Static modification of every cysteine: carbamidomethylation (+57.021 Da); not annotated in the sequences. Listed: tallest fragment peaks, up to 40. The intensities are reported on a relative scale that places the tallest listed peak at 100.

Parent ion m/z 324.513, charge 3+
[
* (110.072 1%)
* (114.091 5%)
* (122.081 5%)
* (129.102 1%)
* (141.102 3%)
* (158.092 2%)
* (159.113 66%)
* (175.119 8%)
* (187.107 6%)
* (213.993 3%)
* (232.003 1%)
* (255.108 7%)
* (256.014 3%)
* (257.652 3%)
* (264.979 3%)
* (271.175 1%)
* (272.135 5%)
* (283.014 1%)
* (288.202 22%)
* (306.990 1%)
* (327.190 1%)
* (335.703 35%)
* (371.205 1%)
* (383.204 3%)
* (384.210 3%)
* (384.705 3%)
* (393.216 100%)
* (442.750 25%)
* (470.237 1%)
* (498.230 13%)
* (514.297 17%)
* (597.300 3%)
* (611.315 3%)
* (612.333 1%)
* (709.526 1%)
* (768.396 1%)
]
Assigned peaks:
175.119	y1+ +R
288.202	y2+ +L
514.297	y4+ +PE
257.652	y4++
335.703	y5++ +R
393.216	y6++ +D
442.750	y7++ +V
187.107	b2+ +SV
158.092	y1-NH3+
271.175	y2-NH3+
327.190	y5-NH3++
768.396	y6-NH3+
384.210	y6-H2O++
384.705	y6-NH3++
159.113	a2+
272.135	internal DR
371.205	internal VDR
383.204	internal RPE
498.230	internal DRPE
Leading candidate: SVDRPELR
Match confidence: secure
Formula: C40H70N14O14
Cleavages seen: 6 of 7
Protein match: Protein TESPA1 (TESPA1, A2RU30)
Taxon: Homo sapiens
Residues the ladder does not order: P5-E6

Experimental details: Species: Homo sapiens. MS/MS fragmentation: HCD.